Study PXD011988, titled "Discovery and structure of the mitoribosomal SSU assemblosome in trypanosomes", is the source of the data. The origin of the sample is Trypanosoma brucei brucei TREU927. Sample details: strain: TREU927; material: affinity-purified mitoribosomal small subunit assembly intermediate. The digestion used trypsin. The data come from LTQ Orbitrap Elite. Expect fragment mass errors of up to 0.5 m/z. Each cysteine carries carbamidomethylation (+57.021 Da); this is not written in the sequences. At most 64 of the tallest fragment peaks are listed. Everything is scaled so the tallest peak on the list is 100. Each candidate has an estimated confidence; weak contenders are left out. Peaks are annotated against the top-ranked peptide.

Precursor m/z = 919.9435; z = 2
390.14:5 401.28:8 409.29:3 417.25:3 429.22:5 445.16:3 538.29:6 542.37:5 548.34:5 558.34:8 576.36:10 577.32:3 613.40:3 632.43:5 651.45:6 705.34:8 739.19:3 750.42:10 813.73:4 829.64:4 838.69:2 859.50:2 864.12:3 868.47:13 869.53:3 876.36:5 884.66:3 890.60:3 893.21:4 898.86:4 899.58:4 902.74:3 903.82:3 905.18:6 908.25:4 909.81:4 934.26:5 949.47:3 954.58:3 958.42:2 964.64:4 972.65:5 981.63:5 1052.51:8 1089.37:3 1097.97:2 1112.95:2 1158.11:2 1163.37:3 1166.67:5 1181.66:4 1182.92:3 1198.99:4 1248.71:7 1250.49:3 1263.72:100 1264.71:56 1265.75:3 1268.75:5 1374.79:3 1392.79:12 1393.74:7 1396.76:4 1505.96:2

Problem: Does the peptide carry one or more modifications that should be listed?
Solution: None to report.

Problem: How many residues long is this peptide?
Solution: Residue count: 16.

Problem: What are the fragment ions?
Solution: y3+ at 409.29, y4+ at 538.29, y5+ at 651.45, y6+ at 750.42, y8+ at 964.64, y10+ at 1166.67, y11+ at 1263.72, y11++ at 632.43, y12+ at 1392.79, y13+ at 1505.96, b5+ at 576.36, y12-H2O+ at 1374.79, b4-H2O+ at 429.22, b5-H2O+ at 558.34, a5+ at 548.34, b5+ 13C at 577.32, y11+ 13C at 1264.71, y12+ 13C at 1393.74

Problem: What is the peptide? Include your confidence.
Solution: EGFLEPSDDVVLEYAR [99%]